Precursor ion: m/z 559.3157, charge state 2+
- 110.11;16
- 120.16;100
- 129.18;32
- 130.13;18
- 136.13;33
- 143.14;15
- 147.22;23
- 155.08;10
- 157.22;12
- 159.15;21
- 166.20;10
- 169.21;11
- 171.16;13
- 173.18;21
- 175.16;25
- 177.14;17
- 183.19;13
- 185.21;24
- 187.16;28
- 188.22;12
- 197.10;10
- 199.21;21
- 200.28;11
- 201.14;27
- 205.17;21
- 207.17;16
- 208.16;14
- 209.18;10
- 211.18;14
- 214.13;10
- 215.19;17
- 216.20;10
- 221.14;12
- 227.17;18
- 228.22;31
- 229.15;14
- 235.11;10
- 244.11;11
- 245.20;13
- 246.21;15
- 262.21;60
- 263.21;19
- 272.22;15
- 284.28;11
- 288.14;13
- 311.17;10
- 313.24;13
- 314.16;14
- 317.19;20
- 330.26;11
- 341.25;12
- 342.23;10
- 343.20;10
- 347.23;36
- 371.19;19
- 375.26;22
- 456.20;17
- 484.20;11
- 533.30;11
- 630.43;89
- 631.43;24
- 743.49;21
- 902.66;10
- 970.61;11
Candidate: FGGLIPSEGIK
Certainty: 99%
Modifications: none
Bond coverage: 8 of 10
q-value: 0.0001
Protein: RING-type E3 ubiquitin transferase (408283, A0A7M7MPH1)
Measured neutral mass: 1116.617 Da
What each peak is:
- 110.11;16 (none)
- 120.16;100 (none)
- 129.18;32 (y1-H2O)
- 130.13;18 (none)
- 136.13;33 (none)
- 143.14;15 (none)
- 147.22;23 (y1)
- 155.08;10 (none)
- 157.22;12 (none)
- 159.15;21 (none)
- 166.20;10 (none)
- 169.21;11 (none)
- 171.16;13 (none)
- 173.18;21 (none)
- 175.16;25 (none)
- 177.14;17 (a2)
- 183.19;13 (none)
- 185.21;24 (none)
- 187.16;28 (b2-H2O)
- 188.22;12 (none)
- 197.10;10 (none)
- 199.21;21 (none)
- 200.28;11 (none)
- 201.14;27 (none)
- 205.17;21 (b2)
- 207.17;16 (none)
- 208.16;14 (none)
- 209.18;10 (none)
- 211.18;14 (none)
- 214.13;10 (none)
- 215.19;17 (none)
- 216.20;10 (none)
- 221.14;12 (none)
- 227.17;18 (none)
- 228.22;31 (none)
- 229.15;14 (none)
- 235.11;10 (none)
- 244.11;11 (b3-H2O)
- 245.20;13 (none)
- 246.21;15 (none)
- 262.21;60 (b3)
- 263.21;19 (none)
- 272.22;15 (none)
- 284.28;11 (none)
- 288.14;13 (none)
- 311.17;10 (none)
- 313.24;13 (none)
- 314.16;14 (none)
- 317.19;20 (y3)
- 330.26;11 (none)
- 341.25;12 (none)
- 342.23;10 (none)
- 343.20;10 (none)
- 347.23;36 (a4)
- 371.19;19 (none)
- 375.26;22 (b4)
- 456.20;17 (none)
- 484.20;11 (none)
- 533.30;11 (y5)
- 630.43;89 (y6)
- 631.43;24 (y6 M+1)
- 743.49;21 (y7)
- 902.66;10 (none)
- 970.61;11 (y10)

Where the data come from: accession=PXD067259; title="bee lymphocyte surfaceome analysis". Source organism: Apis mellifera. Recorded for this sample: material: hemocytes; extract: cell-surface tryptic shaving peptides. Protease: trypsin. Spectra were recorded on Orbitrap Exploris 240 using HCD fragmentation. The fragment scans are low resolution (about ±0.5 m/z).